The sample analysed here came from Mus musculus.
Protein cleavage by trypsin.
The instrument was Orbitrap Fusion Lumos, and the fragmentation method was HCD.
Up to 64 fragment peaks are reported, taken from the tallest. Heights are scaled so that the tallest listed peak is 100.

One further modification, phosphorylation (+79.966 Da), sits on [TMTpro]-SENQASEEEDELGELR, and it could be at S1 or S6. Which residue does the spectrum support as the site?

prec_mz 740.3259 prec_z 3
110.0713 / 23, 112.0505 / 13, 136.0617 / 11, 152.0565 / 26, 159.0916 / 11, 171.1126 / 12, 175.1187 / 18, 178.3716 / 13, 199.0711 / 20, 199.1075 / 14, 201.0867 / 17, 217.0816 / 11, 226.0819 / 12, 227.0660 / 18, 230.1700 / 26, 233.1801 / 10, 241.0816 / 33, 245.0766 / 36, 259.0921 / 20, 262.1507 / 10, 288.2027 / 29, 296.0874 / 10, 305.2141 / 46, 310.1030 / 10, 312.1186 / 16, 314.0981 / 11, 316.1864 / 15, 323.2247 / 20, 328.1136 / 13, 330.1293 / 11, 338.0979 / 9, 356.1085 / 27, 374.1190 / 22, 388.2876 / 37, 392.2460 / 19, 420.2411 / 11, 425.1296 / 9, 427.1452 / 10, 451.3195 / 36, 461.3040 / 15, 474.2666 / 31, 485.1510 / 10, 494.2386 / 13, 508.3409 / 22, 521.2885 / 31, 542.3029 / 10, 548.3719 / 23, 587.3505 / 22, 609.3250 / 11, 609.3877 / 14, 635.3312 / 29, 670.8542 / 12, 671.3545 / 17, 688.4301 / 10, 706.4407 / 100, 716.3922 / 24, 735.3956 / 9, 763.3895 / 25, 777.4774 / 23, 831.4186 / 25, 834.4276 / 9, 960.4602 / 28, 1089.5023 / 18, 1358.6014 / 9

For b2 at 521.2885, b3 at 635.3312 and b4 at 763.3895, S6 gives a match and placement on S1 gives none. The modification is placed on S6, which gives [TMTpro]-SENQAS[Phospho]EEEDELGELR.

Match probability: 99%
Ions assigned:
305.21  cleaved tag
521.29  b2
474.27  y4
288.20  y2
635.33  b3
960.46  y8
356.11  EED-H2O internal
763.39  b4
831.42  y7
716.39  y6
374.12  EED internal
587.35  y5
392.25  b1
175.12  y1
1089.50  y9
834.43  b5
735.40  a4
1358.60  y12-H3PO4